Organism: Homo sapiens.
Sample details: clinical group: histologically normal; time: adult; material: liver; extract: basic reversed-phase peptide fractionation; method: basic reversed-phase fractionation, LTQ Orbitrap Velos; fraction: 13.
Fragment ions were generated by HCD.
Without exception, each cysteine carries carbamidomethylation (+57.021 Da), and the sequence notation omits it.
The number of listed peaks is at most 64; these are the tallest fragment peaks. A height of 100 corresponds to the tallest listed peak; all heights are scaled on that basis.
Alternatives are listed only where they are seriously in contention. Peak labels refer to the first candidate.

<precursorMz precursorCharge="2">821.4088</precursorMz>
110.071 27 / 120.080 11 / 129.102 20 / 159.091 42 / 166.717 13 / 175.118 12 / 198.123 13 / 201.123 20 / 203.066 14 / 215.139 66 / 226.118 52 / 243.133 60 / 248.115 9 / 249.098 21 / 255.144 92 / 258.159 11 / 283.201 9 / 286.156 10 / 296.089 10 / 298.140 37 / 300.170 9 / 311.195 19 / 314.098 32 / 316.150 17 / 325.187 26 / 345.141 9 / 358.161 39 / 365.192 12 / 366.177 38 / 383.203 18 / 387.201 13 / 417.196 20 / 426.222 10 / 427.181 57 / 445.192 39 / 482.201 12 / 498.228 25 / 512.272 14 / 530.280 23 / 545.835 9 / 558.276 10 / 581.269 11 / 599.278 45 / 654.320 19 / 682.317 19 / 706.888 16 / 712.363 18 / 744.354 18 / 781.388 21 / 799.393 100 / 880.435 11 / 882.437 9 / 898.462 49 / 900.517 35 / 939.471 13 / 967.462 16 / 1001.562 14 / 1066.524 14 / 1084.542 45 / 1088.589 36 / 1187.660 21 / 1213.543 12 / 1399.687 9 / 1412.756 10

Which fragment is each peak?
  255.14 y2 +HV
  383.20 y3 +Q
  498.23 y4 +D
  599.28 y5 +T
  712.36 y6 +L
  799.39 y7 +S
  898.46 y8 +V
  1084.54 y9 +W
  1399.69 y12 +DSL
  243.13 b2 +LE
  358.16 b3 +D
  445.19 b4 +S
  558.28 b5 +L
  744.35 b6 +W
  365.19 y3-18
  366.18 y3-17
  581.27 y5-18
  781.39 y7-18
  1066.52 y9-18
  427.18 b4-18
  215.14 a2
  417.20 a4
  530.28 a5
  201.12 int(SL)
  203.07 int(DS)
  258.16 int(WV-28)
  286.16 int(WV)
  298.14 int(DSL-18)
  300.17 int(LW)
  316.15 int(DSL)
  345.14 int(TDQ)
  387.20 int(SLW)
  482.20 int(TDQH)
  110.07 immonium H
  159.09 immonium W

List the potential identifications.
LEDSLWVSLTDQHV [0.99]

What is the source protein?
3-ketoacyl-CoA thiolase, mitochondrial (ACAA2, P42765), residues 144 to 157.

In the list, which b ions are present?
b2, b3, b4, b5 and b6.